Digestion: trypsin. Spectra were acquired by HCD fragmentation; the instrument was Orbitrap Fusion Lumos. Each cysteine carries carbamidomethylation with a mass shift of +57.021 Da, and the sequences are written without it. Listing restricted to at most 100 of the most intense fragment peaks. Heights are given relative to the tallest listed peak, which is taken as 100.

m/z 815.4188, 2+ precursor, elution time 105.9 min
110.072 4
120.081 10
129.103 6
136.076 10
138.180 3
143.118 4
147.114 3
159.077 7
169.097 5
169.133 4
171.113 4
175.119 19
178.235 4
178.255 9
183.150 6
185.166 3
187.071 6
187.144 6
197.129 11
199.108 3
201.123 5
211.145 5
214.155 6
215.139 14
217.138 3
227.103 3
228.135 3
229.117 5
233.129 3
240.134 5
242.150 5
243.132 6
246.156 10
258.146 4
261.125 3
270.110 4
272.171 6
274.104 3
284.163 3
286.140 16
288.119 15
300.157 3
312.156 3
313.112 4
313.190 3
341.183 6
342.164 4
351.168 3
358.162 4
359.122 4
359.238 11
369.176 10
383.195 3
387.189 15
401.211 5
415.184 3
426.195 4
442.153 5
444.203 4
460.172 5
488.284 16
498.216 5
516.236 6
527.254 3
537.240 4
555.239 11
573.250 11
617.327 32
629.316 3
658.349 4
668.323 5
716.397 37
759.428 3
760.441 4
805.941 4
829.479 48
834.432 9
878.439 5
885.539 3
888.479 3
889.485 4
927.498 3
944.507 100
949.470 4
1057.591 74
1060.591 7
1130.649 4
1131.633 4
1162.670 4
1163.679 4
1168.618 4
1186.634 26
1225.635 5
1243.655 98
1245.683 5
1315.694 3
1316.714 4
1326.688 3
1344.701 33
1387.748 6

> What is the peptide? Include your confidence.
#1 GDLTGEIDLVEEIAR (confidence 99%)

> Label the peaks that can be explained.
mz,ion
175.119,y1
246.156,y2
359.238,y3
488.284,y4
617.327,y5
716.397,y6
829.479,y7
944.507,y8
1057.591,y9
1186.634,y10
1243.655,y11
1344.701,y12
286.140,b3
387.189,b4
573.250,b6
1168.618,y10-H2O
1225.635,y11-H2O
1326.688,y12-H2O
369.176,b4-H2O
426.195,b5-H2O
555.239,b6-H2O
668.323,b7-H2O
258.146,a3
159.077,internal-TG
187.071,internal-GE
187.144,internal-LT-CO
197.129,internal-LT-H2O
201.123,internal-DL-CO
215.139,internal-LT
229.117,internal-DL
270.110,internal-TGE-H2O
288.119,internal-TGE
300.157,internal-GEI
358.162,internal-EID
415.184,internal-GEID

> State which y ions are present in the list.
y1, y2, y3, y4, y5, y6, y7, y8, y9, y10, y11 and y12.

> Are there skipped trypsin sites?
No, none.

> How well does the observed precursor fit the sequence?
Calculated m/z: 815.4201; error: -1.6 ppm.

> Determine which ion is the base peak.
For m/z 944.507, the assignment is y8: the last 8 residues (DLVEEIAR), charge 1+.